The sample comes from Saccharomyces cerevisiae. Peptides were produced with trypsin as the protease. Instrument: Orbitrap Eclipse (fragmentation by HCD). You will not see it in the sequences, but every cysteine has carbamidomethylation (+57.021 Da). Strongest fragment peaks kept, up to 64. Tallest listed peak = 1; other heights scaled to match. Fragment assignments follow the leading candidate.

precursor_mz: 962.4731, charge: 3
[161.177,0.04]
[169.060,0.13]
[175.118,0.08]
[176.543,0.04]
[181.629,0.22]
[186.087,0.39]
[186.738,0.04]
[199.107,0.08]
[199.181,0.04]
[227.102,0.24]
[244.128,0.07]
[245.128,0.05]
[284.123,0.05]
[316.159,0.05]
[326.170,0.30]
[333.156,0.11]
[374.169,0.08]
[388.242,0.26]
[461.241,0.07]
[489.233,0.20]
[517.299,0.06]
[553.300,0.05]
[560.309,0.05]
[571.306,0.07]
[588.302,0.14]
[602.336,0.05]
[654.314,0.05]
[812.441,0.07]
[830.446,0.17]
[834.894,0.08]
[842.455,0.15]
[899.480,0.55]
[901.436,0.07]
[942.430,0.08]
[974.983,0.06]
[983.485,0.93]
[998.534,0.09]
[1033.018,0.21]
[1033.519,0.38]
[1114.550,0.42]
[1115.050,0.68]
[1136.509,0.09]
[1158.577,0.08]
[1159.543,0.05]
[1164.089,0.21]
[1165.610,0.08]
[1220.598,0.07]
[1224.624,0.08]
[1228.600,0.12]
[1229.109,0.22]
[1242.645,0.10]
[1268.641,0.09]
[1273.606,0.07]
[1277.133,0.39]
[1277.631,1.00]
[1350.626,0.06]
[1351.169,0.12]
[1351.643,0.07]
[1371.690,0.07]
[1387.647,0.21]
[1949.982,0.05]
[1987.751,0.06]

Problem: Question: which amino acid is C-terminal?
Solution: R = arginine.

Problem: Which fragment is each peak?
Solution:
175.118 → y_1
388.242 → y_3
602.336 → y_5
830.446 → y_7
834.894 → y_14 2+
983.485 → y_17 2+
1033.018 → y_18 2+
1114.550 → y_19 2+
1164.089 → y_20 2+
1228.600 → y_21 2+
1277.133 → y_22 2+
186.087 → b_2
333.156 → b_3
812.441 → y_7-H2O
974.983 → y_17-NH3 2+
169.060 → b_2-NH3
326.170 → PEV internal
374.169 → FPE internal
461.241 → YVPT internal
489.233 → PEVY internal
588.302 → PEVYV internal
1033.519 → y_18 2+ isotope
1115.050 → y_19 2+ isotope
1229.109 → y_21 2+ isotope
1277.631 → y_22 2+ isotope

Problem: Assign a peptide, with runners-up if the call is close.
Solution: GQFPEVYVPTVFENYVADVEVDGRR (high)

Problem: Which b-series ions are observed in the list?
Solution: b2 and b3.

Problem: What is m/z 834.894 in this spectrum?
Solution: At m/z 834.894 the ion is y_14 2+, which denotes the last 14 residues (FENYVADVEVDGRR), charge 2+.

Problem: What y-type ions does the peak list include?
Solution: y1, y3, y5, y7, y14, y17, y18, y19, y20, y21 and y22.

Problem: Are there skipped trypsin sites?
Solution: Missed after R24; count 1.